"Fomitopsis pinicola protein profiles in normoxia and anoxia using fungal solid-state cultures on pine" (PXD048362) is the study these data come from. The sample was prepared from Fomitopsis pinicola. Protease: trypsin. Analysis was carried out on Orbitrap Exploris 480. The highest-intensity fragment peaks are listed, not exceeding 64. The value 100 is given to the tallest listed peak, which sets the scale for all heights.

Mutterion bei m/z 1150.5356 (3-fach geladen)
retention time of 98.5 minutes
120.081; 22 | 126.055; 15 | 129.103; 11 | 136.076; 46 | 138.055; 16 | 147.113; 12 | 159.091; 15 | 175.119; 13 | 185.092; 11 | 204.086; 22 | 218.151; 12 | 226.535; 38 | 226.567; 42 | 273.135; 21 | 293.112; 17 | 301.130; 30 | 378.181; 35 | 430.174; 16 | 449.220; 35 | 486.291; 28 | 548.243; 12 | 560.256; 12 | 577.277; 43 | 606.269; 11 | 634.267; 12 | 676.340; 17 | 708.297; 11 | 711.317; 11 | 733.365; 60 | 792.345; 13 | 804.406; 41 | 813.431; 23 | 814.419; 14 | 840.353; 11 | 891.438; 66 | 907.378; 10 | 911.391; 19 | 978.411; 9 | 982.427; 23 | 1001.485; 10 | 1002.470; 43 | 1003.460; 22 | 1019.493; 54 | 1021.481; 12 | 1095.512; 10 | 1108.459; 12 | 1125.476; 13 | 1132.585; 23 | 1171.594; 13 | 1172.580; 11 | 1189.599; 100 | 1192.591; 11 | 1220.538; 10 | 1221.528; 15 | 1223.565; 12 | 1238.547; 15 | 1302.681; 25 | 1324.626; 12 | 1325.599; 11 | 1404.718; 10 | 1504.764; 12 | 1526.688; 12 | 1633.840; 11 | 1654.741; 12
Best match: NWEGFGTDAFLSGEAAYETTLGIQSAGVQAC(cam)AK
ID confidence: 0.99
Alternative assignments: none
Formula: C151H225N39O52S; Calculated mass: 3448.5881 Da; Mass error: -0.9 ppm; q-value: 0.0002; Measured neutral mass: 3448.585 Da; Order not shown by the fragments: N1-W2, G4-F5, G6-T7, D8-A9, G13-Y17
What each peak is: F immonium (120.081), y1-H2O (129.103), Y immonium (136.076), y1 (147.113), W immonium (159.091), y2 (218.151), a2 (273.135), YE internal (293.112), b2 (301.130), y3 (378.181), b3 (430.174), y4 (449.220), y5-NH3 (560.256), y5 (577.277), a5 (606.269), b5 (634.267), y6 (676.340), y7 (733.365), b7 (792.345), y8 (804.406), y9 (891.438), b9 (978.411), y10-H2O (1001.485), y10-NH3 (1002.470), y10 (1019.493), b10 (1125.476), y11 (1132.585), y12-H2O (1171.594), y12-NH3 (1172.580), y12 (1189.599), b11-H2O (1220.538), b11-NH3 (1221.528), b11 (1238.547), y13 (1302.681), b12 (1325.599), y15 (1504.764), y16 (1633.840)